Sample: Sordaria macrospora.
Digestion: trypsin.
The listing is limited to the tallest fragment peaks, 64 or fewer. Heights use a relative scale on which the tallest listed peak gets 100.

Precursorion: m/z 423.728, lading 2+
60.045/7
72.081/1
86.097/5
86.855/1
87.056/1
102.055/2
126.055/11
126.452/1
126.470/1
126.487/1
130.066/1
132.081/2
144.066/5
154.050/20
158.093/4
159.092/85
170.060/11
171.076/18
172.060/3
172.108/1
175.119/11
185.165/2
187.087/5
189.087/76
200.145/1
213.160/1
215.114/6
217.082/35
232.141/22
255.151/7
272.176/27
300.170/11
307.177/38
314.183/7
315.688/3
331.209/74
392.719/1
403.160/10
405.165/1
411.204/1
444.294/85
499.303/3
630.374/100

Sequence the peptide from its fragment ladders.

Since the precursor at m/z 423.728 has charge 2+, its neutral mass is 845.441 Da.

For the y series, read from the C-terminus and start from water plus a proton (19.018):
y1 175.119: +156.101 = R
y2 232.141: +57.022 = G
y3 331.209: +99.068 = V
y4 444.294: +113.085 = L/I
y5 630.374: +186.080 = W
Last y ion to whole peptide (MH+): 216.07 = a gap, perhaps D + T, or E + S

The b series goes from the N-terminus, and its starting value is a proton (1.007):
b2 217.082: +216.075 = a gap, perhaps D + T, or E + S
b3 403.160: +186.078 = W

Together the steps give [216.075]WLVGR, with each open stretch written as its mass. Leu and Ile weigh the same, so both are written L.

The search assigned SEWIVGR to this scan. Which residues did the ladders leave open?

The gap of 216.075 is SE, calculated 216.075.
Calculated mass 845.440 Da; observed 845.441 Da.

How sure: near certain, 99%
Ion assignments: y1 (175.12) | y2 (232.14) | y3 (331.21) | y4 (444.29) | y5 (630.37) | y5(2+) (315.69) | b2 (217.08) | b3 (403.16) | y1-NH3 (158.09) | y2-NH3 (215.11) | y3-NH3 (314.18) | y5-NH3(2+) (307.18) | a1 (60.05) | a2 (189.09) | int. IV-CO (185.17) | int. IV (213.16) | int. WI-CO (272.18) | int. WI (300.17) | V immonium (72.08) | L/I immonium (86.10) | E immonium (102.06) | W immonium (159.09)